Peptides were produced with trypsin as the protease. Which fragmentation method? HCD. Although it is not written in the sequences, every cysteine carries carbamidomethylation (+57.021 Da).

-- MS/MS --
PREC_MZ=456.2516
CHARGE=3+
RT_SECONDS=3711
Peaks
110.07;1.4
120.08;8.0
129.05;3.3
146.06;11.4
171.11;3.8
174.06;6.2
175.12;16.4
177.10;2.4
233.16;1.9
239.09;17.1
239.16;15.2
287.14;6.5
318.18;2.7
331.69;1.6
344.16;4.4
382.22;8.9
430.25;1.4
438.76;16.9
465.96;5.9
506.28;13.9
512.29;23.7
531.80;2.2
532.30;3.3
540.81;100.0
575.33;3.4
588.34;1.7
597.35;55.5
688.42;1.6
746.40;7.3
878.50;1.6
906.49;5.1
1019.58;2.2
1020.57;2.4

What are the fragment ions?
ion	m/z
y_1+ +R	175.12
y_4+ +PPH	506.28
y_5++ +R	331.69
y_6++ +T	382.22
y_7++ +I	438.76
y_8++ +F	512.29
y_9++ +G	540.81
y_10++ +L	597.35
b_1+ +[+42.0106]-M	174.06
b_2+ +L	287.14
b_3+ +G	344.16
y_6-NH3+	746.40
y_7-NH3++	430.25
y_9-H2O++	531.80
y_9-NH3++	532.30
y_10-H2O++	588.34
a_1+	146.06
int LG	171.11
int LGF	318.18
imm H	110.07
imm F	120.08

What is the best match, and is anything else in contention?
[+42.0106]-MLGFITRPPHR
Assignment confidence: confident
Other contenders: -

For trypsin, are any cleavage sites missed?
None.

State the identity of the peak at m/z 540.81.
The signal at m/z 540.81 corresponds to y_9++, namely the last 9 residues (GFITRPPHR), charge 2+.